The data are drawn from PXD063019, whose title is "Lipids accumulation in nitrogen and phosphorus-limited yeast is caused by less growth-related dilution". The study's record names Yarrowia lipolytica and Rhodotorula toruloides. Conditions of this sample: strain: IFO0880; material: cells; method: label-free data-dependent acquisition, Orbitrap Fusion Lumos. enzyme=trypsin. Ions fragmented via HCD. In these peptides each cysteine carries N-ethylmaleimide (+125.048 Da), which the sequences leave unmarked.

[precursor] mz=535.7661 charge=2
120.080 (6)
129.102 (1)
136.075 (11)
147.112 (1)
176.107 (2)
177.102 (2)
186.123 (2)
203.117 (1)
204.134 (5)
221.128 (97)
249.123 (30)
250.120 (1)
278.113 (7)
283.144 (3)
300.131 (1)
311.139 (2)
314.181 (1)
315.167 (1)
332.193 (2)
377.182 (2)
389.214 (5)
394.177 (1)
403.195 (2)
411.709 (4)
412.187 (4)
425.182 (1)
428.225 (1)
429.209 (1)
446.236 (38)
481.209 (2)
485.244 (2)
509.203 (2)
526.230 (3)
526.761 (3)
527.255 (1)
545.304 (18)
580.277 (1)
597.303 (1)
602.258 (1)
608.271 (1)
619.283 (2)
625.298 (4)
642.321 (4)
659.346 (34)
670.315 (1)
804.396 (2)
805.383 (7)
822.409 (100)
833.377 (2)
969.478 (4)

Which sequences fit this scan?
1. TFYNVGGQGK [secure]

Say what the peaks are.
147.112 -> y(1); 204.134 -> y(2); 332.193 -> y(3); 389.214 -> y(4); 446.236 -> y(5); 545.304 -> y(6); 659.346 -> y(7); 822.409 -> y(8); 411.709 -> y(8)^2; 969.478 -> y(9); 485.244 -> y(9)^2; 249.123 -> b(2); 412.187 -> b(3); 526.230 -> b(4); 625.298 -> b(5); 129.102 -> y(1)-H2O; 186.123 -> y(2)-H2O; 314.181 -> y(3)-H2O; 315.167 -> y(3)-NH3; 429.209 -> y(5)-NH3; 642.321 -> y(7)-NH3; 805.383 -> y(8)-NH3; 403.195 -> y(8)-NH3^2; 394.177 -> b(3)-H2O; 509.203 -> b(4)-NH3; 608.271 -> b(5)-NH3; 221.128 -> a(2); 597.303 -> a(5); 526.761 -> precursor-H2O^2; 527.255 -> precursor-NH3^2; 250.120 -> int. YN-CO; 278.113 -> int. YN; 283.144 -> int. FY-CO; 300.131 -> int. GGQG; 311.139 -> int. FY; 377.182 -> int. YNV; 425.182 -> int. FYN; 120.080 -> F immonium; 136.075 -> Y immonium

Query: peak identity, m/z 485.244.
The annotation at m/z 485.244 is y(9)^2, which stands for the last 9 residues (FYNVGGQGK), charge 2+.

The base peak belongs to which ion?
m/z 822.409 is identified as y(8), representing the last 8 residues (YNVGGQGK), charge 1+.

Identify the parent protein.
Cytosol aminopeptidase family, catalytic domain-domain containing protein (AAT19DRAFT_12096, A0A2T0AFA6, Rhodotorula toruloides), residues 63 to 72; the same sequence is also encoded elsewhere (other genes: 3).